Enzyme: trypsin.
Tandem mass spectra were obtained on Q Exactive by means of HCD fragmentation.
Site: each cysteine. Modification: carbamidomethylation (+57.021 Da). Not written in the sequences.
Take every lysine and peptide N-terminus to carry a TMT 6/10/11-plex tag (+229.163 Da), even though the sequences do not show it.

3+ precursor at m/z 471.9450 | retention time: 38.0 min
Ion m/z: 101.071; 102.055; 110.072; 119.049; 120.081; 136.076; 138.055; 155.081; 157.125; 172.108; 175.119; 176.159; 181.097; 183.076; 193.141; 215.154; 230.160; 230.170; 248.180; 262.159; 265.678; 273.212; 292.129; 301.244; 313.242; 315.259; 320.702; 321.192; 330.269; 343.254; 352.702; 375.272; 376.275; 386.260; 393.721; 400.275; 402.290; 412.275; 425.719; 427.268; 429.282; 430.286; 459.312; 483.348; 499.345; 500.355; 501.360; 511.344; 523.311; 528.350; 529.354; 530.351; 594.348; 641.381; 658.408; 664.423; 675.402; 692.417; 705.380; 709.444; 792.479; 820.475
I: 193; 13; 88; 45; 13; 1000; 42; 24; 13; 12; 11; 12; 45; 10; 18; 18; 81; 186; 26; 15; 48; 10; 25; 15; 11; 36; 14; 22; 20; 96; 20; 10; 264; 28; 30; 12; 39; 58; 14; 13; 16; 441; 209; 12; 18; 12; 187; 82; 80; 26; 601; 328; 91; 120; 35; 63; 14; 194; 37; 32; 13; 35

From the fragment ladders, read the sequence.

The precursor's neutral mass is 1412.813 Da, given m/z 471.9450 and charge 3+.

y ions in order from the C-terminus, measured from water plus a proton (19.018):
y1 376.275: +357.257 = K(+229.16)
y2 523.311: +147.036 = M(+15.99)
y3 594.348: +71.037 = A
Mass difference, last y ion to MH+: 819.47 = a gap that this step does not resolve

Reading the b ions from the N-terminus, with a proton (1.007) as the start:
b1 343.254: +342.247 = L/I with the terminal +229.16
b2 430.286: +87.032 = S
b3 529.354: +99.068 = V
b4 692.417: +163.063 = Y
b5 820.475: +128.058 = Q
Remaining mass between the last b ion and MH+ - H2O: 575.33 = a gap that this step does not resolve

So the match is LSVYQAM(+15.99)K, and its mass works out to 1412.810 Da. These steps cannot tell L from I.

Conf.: secure
Matched peaks: immonium Q = 101.071; immonium Y = 136.076; y_2-CH4SO(2+) = 230.160; intact tag = 230.170; y_2(2+) = 262.159; int. YQ = 292.129; a_1 = 315.259; b_1 = 343.254; y_1 = 376.275; a_2 = 402.290; b_2-H2O = 412.275; b_2 = 430.286; y_2-CH4SO = 459.312; a_3 = 501.360; b_3-H2O = 511.344; y_2 = 523.311; b_3 = 529.354; y_3-CH4SO = 530.351; y_3 = 594.348; y_4-CH4SO = 658.408; a_4 = 664.423; b_4 = 692.417; y_4-NH3 = 705.380; a_5 = 792.479; b_5 = 820.475